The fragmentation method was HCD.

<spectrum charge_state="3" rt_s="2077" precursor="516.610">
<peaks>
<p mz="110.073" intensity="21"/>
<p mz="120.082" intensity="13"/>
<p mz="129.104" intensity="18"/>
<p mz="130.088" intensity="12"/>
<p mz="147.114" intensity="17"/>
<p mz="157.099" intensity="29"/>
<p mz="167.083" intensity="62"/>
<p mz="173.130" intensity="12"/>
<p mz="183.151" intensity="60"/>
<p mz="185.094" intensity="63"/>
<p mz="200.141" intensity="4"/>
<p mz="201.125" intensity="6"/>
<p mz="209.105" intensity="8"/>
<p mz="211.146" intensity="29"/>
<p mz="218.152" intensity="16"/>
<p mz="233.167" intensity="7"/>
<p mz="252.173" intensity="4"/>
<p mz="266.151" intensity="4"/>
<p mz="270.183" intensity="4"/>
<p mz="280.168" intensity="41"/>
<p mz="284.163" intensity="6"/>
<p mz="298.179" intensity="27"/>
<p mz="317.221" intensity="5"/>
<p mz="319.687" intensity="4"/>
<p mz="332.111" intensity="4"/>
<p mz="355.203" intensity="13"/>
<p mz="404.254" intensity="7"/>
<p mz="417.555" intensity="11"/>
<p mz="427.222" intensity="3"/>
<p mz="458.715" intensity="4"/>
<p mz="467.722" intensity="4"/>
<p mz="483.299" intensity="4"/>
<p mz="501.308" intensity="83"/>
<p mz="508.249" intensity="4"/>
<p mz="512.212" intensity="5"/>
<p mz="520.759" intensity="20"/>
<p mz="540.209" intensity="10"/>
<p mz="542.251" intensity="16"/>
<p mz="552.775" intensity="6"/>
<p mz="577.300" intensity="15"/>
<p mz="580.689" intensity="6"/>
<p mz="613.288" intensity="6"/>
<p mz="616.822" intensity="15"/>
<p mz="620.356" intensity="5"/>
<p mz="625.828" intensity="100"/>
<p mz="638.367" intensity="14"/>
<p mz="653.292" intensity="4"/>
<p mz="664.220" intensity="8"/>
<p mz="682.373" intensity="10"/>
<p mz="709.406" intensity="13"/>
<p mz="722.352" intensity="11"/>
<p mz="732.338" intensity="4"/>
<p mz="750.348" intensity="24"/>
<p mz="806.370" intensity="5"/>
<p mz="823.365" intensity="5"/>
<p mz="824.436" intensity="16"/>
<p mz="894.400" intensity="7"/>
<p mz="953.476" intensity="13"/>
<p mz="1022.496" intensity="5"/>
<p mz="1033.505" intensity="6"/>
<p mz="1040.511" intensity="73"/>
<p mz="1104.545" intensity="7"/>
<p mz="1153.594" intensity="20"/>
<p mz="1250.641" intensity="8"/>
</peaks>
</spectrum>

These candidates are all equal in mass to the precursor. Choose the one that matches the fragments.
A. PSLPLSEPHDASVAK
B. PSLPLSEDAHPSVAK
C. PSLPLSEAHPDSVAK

It's B: PSLPLSEDAHPSVAK.

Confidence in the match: 99%
Peaks accounted for:
110.073  immonium H
129.104  y1-H2O
130.088  y1-NH3
147.114  y1
157.099  a2
167.083  b2-H2O
183.151  int LP-CO
185.094  b2
200.141  y2-H2O
201.125  y2-NH3
209.105  int AH
211.146  int LP
218.152  y2
266.151  int PSV-H2O
270.183  a3
280.168  b3-H2O
284.163  int PSV
298.179  b3
317.221  y3
319.687  y6++
332.111  int SED
355.203  y7++
404.254  y4
417.555  y12+++
427.222  int PLSE
483.299  y5-H2O
501.308  y5
520.759  y10++
542.251  int PLSED
577.300  y11++
613.288  int PLSEDA
616.822  y12-H2O++
620.356  y6-H2O
625.828  y12++
638.367  y6
682.373  y13++
709.406  y7
824.436  y8
953.476  y9
1022.496  y10-H2O
1040.511  y10
1153.594  y11
1250.641  y12